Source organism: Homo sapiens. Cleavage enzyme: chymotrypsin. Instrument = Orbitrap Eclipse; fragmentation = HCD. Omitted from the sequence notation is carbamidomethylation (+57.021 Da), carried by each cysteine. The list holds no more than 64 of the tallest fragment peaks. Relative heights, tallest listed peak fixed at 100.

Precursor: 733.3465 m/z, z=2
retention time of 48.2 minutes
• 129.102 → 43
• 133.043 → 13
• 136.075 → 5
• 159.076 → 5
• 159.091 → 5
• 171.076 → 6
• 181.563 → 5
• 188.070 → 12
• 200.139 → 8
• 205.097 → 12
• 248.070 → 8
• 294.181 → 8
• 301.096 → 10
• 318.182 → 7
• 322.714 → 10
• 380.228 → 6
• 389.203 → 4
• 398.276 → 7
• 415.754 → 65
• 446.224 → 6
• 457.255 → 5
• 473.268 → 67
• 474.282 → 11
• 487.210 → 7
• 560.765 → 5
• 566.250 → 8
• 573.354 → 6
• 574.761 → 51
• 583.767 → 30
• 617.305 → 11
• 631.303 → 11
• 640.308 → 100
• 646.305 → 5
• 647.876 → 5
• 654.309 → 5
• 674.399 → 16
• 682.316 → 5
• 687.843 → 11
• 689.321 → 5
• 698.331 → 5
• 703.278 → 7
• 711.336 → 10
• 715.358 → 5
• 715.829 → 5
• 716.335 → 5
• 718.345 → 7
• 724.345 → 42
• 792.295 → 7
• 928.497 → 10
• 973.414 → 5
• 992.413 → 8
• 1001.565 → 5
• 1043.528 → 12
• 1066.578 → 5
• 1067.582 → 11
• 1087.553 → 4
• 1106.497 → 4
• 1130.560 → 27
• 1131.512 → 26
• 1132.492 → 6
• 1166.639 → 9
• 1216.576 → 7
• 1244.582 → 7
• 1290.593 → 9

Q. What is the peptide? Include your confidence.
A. {"ASCSDDRTVRIW": "confident, 99%"}

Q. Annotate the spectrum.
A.
* 133.043 = imm. C(cam)
* 159.076 = b2
* 159.091 = imm. W
* 205.097 = y1
* 248.070 = internal-SC
* 301.096 = b3-H2O
* 318.182 = y2
* 415.754 = y6++
* 457.255 = y3-NH3
* 473.268 = y7++
* 474.282 = y3
* 566.250 = b10-NH3++
* 573.354 = y4
* 574.761 = b10++
* 631.303 = b11++
* 654.309 = y10++
* 674.399 = y5
* 689.321 = y11-NH3++
* 724.345 = precursor-H2O++
* 792.295 = b7
* 928.497 = y7-NH3
* 992.413 = b9
* 1043.528 = y8-NH3
* 1130.560 = y9-NH3
* 1244.582 = b11-NH3
* 1290.593 = y10-NH3

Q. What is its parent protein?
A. Probable cytosolic iron-sulfur protein assembly protein CIAO1 (CIAO1, O76071), residues 210 to 221.